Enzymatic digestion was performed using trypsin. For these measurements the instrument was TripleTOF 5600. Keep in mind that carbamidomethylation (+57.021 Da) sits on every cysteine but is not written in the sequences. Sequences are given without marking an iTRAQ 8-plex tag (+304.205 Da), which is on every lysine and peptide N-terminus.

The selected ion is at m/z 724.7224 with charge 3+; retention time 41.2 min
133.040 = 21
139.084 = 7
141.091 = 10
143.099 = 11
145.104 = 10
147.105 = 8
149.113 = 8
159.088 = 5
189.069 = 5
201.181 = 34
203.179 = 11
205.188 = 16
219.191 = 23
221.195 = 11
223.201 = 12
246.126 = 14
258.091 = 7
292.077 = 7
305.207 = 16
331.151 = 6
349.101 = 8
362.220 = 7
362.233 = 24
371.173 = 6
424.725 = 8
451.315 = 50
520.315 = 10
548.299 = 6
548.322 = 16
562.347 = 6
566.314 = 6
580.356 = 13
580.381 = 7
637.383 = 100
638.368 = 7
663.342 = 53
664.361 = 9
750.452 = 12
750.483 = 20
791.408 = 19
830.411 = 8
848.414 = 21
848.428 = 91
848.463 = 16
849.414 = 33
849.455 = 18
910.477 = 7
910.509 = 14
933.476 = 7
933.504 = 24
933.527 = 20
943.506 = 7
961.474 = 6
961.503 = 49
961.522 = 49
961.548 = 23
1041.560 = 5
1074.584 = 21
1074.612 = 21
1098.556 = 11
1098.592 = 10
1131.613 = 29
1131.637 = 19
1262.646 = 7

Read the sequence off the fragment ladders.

Precursor: m/z 724.7224; charge: 3+; neutral mass: 2171.145 Da.

Stepping through the y ions from the C-terminus, beginning from water plus a proton (19.018):
y1 451.315: +432.297 = K(+304.21)
y2 580.356: +129.041 = E
y3 637.383: +57.027 = G
y4 750.452: +113.069 = L/I
y(n) 1098.556: +348.104 = an unresolved gap
The gap from the last y ion to the whole peptide (MH+) is 1073.60, which corresponds to an unresolved gap

b-ion ladder, read starting at the N-terminus, from a single proton (1.007):
b1 362.233: +361.226 = G with the terminal +304.21
b2 548.322: +186.089 = W
b3 663.342: +115.020 = D
b4 791.408: +128.066 = Q
b5 848.414: +57.006 = G
b6 961.503: +113.089 = L/I
b7 1074.584: +113.081 = L/I
b8 1131.613: +57.029 = G
b9 1262.646: +131.033 = M

From b 1262.646, y 750.452 and the neutral mass: 160.06 = C(+57.02)

The match is GWDQGLLGMCLGEK (calculated mass 2171.133 Da). The mass differences alone cannot distinguish L from I.

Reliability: firm
Annotated peaks:
451.32 y1
580.36 y2
637.38 y3
750.45 y4
910.51 y5
1098.56 y7
362.23 b1
548.32 b2
663.34 b3
791.41 b4
848.41 b5
961.50 b6
1074.58 b7
1131.61 b8
1262.65 b9
562.35 y2-18
830.41 b5-18
943.51 b6-18
520.32 a2
933.50 a6
189.07 GM internal
292.08 MC internal
349.10 GMC internal